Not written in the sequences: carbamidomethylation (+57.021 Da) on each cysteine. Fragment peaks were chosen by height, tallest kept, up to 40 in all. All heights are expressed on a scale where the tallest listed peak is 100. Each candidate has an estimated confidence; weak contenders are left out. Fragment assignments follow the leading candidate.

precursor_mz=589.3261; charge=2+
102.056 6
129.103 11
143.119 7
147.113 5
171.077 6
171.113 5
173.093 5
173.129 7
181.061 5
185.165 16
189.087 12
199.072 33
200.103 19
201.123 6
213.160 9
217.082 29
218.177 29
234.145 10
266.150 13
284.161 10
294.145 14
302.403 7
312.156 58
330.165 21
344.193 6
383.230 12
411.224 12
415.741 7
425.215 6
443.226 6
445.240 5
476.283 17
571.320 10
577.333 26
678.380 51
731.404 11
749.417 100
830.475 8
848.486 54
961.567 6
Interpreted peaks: 147.113 y1, 234.145 y2, 476.283 y3, 577.333 y4, 678.380 y5, 749.417 y6, 848.486 y7, 961.567 y8, 217.082 b2, 330.165 b3, 129.103 y1-H2O, 731.404 y6-H2O, 830.475 y7-H2O, 415.741 y7-H2O^2, 199.072 b2-H2O, 312.156 b3-H2O, 411.224 b4-H2O, 102.056 a1, 189.087 a2, 143.119 int VA-CO, 171.113 int VA, 173.093 int AT, 173.129 int SI-CO, 185.165 int IV-CO, 201.123 int SI, 213.160 int IV, 344.193 int TK(+114.04), 445.240 int TTK(+114.04)
Shortlist: {"ESIVATTK(+114.04)SK": "99%"}
PTMs: a diglycine remnant of ubiquitin on K8
Molecular formula: C49H88N14O19
Matched intensity: 80%
Backbone bonds with an ion: 8 of 9
Protein: Mis18-binding protein 1 (MIS18BP1, Q6P0N0)
Precursor neutral mass: 1176.638 Da
Residues the ladder does not order: E1-S2

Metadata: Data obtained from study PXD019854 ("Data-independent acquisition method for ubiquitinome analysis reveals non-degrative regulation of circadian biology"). The sample is from Homo sapiens. Conditions of this sample: strain: U2OS; material: cells; treatment: MG132 (proteasome inhibitor); dose: 10 µM; time: 4 h; medium: DMEM with 10% fetal bovine serum; extract: diGly (K-ε-GG) antibody enrichment; fraction: pool P1. The digesting enzyme was trypsin. Instrument: Q Exactive, HCD.